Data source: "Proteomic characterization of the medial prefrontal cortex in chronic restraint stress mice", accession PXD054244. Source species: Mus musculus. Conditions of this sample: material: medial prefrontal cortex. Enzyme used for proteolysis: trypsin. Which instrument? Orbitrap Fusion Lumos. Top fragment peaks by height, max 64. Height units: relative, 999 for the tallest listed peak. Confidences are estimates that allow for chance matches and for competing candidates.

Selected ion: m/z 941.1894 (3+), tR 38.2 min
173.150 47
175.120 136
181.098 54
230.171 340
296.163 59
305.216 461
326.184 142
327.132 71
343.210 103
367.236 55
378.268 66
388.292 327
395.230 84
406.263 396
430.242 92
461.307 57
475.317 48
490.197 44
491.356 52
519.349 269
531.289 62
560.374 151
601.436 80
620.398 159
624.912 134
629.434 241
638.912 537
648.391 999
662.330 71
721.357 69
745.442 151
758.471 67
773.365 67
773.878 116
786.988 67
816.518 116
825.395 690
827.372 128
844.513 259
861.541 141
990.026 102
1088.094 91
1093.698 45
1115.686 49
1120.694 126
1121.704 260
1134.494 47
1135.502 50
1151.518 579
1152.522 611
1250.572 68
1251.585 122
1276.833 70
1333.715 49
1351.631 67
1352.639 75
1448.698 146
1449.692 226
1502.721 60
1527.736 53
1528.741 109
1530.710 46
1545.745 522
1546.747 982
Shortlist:
1. [+304.2071]-TLEPVK[+304.2071]PPTVPNDYMTSPAR [99%]
Matched intensity: 66%
Residues the ladder does not order: T9-V10, P11-D13, P18-A19
Ion assignments: 175.120 (y(1)), 296.163 (int. PPT), 305.216 (intact tag), 326.184 (y(3)-NH3), 327.132 (int. PND), 343.210 (y(3)), 378.268 (a(1)), 395.230 (int. PPTV), 406.263 (b(1)), 430.242 (y(4)), 490.197 (int. PNDY), 491.356 (a(2)), 519.349 (b(2)), 531.289 (y(5)), 620.398 (a(3)), 629.434 (int. PVK[+304.2071]), 638.912 (b(6)^2), 648.391 (b(3)), 662.330 (y(6)), 745.442 (b(4)), 758.471 (int. EPVK[+304.2071]), 773.365 (y(14)^2), 816.518 (a(5)), 825.395 (y(7)), 844.513 (b(5)), 1134.494 (y(10)-NH3), 1135.502 (y(10)-NH3 M+1), 1151.518 (y(10)), 1152.522 (y(10) M+1), 1351.631 (y(12)), 1352.639 (y(12) M+1), 1448.698 (y(13)), 1449.692 (y(13) M+1), 1527.736 (y(14)-H2O), 1545.745 (y(14))